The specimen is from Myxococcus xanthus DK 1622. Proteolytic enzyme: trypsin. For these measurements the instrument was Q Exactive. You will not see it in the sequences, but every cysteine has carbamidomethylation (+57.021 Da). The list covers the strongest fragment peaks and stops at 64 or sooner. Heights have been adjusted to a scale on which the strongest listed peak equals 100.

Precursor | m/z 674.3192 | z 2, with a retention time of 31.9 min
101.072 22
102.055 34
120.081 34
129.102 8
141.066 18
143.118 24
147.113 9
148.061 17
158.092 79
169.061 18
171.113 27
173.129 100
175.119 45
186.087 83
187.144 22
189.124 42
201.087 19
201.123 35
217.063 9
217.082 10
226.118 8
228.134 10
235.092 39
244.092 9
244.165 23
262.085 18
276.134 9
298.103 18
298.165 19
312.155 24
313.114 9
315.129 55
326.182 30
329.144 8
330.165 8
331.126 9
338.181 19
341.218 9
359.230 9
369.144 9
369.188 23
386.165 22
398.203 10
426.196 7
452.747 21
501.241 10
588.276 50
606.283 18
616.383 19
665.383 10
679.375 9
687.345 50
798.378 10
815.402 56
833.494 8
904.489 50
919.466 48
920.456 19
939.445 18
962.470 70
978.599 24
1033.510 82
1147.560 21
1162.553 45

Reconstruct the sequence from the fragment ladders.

The precursor sits at m/z 674.3192 with charge 2+, so the neutral mass is 1346.624 Da.

y-ion series, C-terminus onward, starting at 19.018 (water plus a proton):
y1 175.119: +156.101 = R
y2 338.181: +163.062 = Y
y3 501.241: +163.060 = Y
y4 588.276: +87.035 = S
y5 687.345: +99.069 = V
y6 815.402: +128.057 = Q
y7 962.470: +147.068 = F
y8 1033.510: +71.040 = A
y9 1162.553: +129.043 = E
Going from the last y ion to the whole peptide (MH+): 185.08 = a gap consistent with A + N, or G + Q

For the b series, read from the N-terminus and start from a proton (1.007):
b2 186.087: +185.080 = a gap consistent with A + N, or G + Q
b3 315.129: +129.042 = E
b4 386.165: +71.036 = A

Sequence with mass gaps: [185.080]EAFQVSYYR.

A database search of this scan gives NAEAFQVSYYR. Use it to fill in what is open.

The gap of 185.080 is NA, calculated 185.080.
Whole peptide: calculated 1346.626 Da, measured 1346.624.

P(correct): 0.99
Peaks accounted for: 175.12 is y1+; 338.18 is y2+; 501.24 is y3+; 588.28 is y4+; 687.35 is y5+; 815.40 is y6+; 962.47 is y7+; 1033.51 is y8+; 1162.55 is y9+; 186.09 is b2+; 315.13 is b3+; 386.17 is b4+; 798.38 is y6-NH3+; 169.06 is b2-NH3+; 298.10 is b3-NH3+; 369.14 is b4-NH3+; 158.09 is a2+; 201.09 is AE internal; 228.13 is QV internal; 276.13 is FQ internal; 101.07 is immonium Q; 102.06 is immonium E; 120.08 is immonium F